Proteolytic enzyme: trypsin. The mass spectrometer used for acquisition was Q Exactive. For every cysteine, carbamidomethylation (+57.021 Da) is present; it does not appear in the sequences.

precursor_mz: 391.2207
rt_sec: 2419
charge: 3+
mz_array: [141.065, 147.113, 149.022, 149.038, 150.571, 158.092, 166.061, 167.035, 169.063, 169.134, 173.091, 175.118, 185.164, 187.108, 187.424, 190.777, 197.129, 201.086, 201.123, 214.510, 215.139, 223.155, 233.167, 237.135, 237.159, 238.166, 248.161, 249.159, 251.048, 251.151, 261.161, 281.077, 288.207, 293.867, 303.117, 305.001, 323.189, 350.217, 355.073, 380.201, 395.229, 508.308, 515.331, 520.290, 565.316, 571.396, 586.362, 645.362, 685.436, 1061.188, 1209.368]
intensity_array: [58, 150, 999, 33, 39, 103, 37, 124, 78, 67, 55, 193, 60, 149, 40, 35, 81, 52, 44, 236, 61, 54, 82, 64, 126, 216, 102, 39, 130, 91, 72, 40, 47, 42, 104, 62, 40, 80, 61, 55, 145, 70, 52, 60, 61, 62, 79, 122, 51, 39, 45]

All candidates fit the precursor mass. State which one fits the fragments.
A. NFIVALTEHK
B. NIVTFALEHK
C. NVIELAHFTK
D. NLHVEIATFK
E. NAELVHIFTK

Option: E; peptide: NAELVHIFTK. b and y ions matched to peaks: 1 for A, 1 for B, 3 for C, 2 for D and 6 for E.

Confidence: very strong, 99%
Peak identities: y1 147.113 | a2 158.092 | b2-NH3 169.063 | y2 248.161 | y5^2 323.189 | y3 395.229 | y4 508.308 | y9-H2O^2 520.290 | y5 645.362